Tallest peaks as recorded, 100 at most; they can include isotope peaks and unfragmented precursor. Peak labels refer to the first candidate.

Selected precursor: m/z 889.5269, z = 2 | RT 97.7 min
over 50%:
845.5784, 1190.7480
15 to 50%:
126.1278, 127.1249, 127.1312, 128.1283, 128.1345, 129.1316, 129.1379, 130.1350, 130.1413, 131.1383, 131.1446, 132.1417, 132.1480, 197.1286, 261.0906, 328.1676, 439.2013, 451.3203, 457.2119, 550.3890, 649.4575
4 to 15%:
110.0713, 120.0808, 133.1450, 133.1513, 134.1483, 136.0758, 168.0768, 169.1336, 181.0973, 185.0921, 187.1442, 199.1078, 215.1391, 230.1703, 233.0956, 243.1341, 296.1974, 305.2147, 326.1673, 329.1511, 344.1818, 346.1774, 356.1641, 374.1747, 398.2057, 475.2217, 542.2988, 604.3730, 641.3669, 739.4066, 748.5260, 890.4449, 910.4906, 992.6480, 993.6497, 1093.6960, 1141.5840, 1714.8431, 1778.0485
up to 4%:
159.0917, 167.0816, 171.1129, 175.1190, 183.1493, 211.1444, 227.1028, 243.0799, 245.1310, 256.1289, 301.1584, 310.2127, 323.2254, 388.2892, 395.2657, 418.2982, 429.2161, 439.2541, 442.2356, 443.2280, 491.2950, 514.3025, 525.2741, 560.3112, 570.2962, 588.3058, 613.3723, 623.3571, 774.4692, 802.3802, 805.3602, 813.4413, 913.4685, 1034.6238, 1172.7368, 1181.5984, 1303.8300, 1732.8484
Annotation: 845.5784 [y5], 1190.7480 [y8], 451.3203 [y1], 550.3890 [y2], 649.4575 [y3], 457.2119 [b4-H2O], 129.1379 [reporter ion], 128.1283 [reporter ion], 131.1383 [reporter ion], 129.1316 [reporter ion], 132.1480 [reporter ion], 128.1345 [reporter ion], 261.0906 [b2], 127.1249 [reporter ion], 126.1278 [reporter ion], 197.1286 [int. PV], 131.1446 [reporter ion], 130.1413 [reporter ion], 127.1312 [reporter ion], 130.1350 [reporter ion], 132.1417 [reporter ion], 120.0808 [imm. F], 133.1450 [reporter ion], 475.2217 [b4], 133.1513 [reporter ion], 134.1483 [reporter ion], 233.0956 [a2], 374.1747 [b3], 181.0973 [int. PT-H2O], 992.6480 [y6], 215.1391 [int. LT], 296.1974 [int. PVV], 748.5260 [y4], 346.1774 [a3], 542.2988 [int. PTFPV], 356.1641 [b3-H2O], 169.1336 [int. PV-CO], 199.1078 [int. PT], 993.6497 [y6 M+1], 641.3669 [int. PTFPVV], 305.2147 [cleaved tag], 1093.6960 [y7], 187.1442 [int. LT-CO], 1778.0485 [prec], 395.2657 [int. PVVV], 570.2962 [b5-H2O], 1172.7368 [y8-H2O], 243.0799 [b2-H2O], 183.1493 [int. LP-CO], 443.2280 [int. PTFP], 171.1129 [int. PT-CO], 245.1310 [int. ML], 588.3058 [b5], 560.3112 [a5], 1303.8300 [y9], 211.1444 [int. LP]
Top candidate: EMLTLPTFPVVVK(tmtpro)
Certainty: 0.99
Alternatives: -
PTMs: a TMTpro tag on K13
Formula: C78[13C]7H141N15[15N]2O21S
Precursor mass error: +0.5 ppm
Bonds covered: 11 of 12
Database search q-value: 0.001
From protein: Synapsin-2 (Syn2, Q63537)
Location: 258-270
Protein's organism: Rattus norvegicus
Neutral mass: 1777.039 Da
Residues whose order the peaks leave open: E1-M2

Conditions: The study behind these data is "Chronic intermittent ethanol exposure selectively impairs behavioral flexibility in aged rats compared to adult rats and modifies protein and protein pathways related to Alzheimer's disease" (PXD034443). Species of origin: Rattus norvegicus. Conditions of this sample: material: hippocampus; time: young adult (8 weeks old at start); tmt mix: ethanol gavage and water gavage rats; fraction: 12. The peptides come from proteins digested with trypsin. Instrument | Q Exactive HF.